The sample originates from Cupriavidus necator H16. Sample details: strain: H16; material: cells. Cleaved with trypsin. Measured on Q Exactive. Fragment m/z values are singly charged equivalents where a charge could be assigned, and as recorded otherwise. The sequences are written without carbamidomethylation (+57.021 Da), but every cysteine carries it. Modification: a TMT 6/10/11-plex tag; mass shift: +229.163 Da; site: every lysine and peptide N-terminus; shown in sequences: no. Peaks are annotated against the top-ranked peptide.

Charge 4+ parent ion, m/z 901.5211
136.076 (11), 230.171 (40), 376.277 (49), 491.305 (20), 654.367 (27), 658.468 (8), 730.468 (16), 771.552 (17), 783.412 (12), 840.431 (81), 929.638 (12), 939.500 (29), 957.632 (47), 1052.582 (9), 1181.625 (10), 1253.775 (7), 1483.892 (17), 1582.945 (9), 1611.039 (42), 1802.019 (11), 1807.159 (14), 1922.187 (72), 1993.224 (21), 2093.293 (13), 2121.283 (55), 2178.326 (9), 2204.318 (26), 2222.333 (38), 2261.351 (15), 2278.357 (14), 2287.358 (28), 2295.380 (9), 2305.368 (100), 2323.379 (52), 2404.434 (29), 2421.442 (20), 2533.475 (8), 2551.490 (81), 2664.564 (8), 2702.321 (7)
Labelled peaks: 376.28 is y(1) +K; 491.31 is y(2) +D; 654.37 is y(3) +Y; 783.41 is y(4) +E; 840.43 is y(5) +G; 939.50 is y(6) +V; 1052.58 is y(7) +L; 1181.63 is y(8) +E; 658.47 is b(2) +AK; 771.55 is b(3) +L; 957.63 is b(4) +W; 1253.78 is b(7) +PAQ; 1611.04 is b(8) +K; 1807.16 is b(10) +PV; 1922.19 is b(11) +D; 1993.22 is b(12) +A; 2121.28 is b(13) +Q; 2222.33 is b(14) +T; 2323.38 is b(15) +T; 2551.49 is b(17) +VE; 2664.56 is b(18) +L; 2204.32 is b(14)-H2O; 2305.37 is b(15)-H2O; 2404.43 is b(16)-H2O; 2533.48 is b(17)-H2O; 929.64 is a(4); 2093.29 is a(13); 2295.38 is a(15); 136.08 is Imm-Y; 230.17 is whole tag
Candidate: AKLWPAQKPVDAQTTVELVGEYDK
Reliability: 0.99
Modified residues: only the fixed ones
Monoisotopic mass: 3602.0531 Da
Precursor mass error: +0.6 ppm
Explained intensity: 87%
Backbone bonds with an ion: 19 of 23
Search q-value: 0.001
Observed mass: 3602.055 Da
Order not fixed by the main ion series: A1-K2, P5-Q7, P9-V10